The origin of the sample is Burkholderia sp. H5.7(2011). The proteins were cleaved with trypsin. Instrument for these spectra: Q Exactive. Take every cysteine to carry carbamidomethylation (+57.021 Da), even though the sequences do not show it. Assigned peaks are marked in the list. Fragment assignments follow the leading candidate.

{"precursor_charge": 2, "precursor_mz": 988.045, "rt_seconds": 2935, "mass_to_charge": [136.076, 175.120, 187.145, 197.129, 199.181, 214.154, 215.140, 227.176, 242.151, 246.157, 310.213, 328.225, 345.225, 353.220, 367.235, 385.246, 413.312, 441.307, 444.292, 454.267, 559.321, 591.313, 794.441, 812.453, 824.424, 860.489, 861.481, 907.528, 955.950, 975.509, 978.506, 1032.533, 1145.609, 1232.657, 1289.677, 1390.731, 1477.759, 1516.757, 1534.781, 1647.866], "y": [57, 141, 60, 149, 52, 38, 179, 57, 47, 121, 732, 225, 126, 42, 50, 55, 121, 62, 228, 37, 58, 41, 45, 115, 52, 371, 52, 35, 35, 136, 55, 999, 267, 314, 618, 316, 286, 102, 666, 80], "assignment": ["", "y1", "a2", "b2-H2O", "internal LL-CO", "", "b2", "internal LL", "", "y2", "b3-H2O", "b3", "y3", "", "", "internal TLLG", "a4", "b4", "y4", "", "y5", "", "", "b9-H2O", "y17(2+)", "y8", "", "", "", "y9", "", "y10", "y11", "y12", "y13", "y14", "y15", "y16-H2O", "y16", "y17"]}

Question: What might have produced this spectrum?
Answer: LTLLGSTGSIGDSTLDVVAR (prob. 99%)

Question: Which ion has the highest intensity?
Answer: m/z 1032.533 is y10: the last 10 residues (GDSTLDVVAR), charge 1+.

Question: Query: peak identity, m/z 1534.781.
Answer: m/z 1534.781, ion y16, the last 16 residues (GSTGSIGDSTLDVVAR), charge 1+.

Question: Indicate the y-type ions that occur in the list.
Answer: y1, y2, y3, y4, y5, y8, y9, y10, y11, y12, y13, y14, y15, y16 and y17.

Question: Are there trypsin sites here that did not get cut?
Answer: No missed cleavages.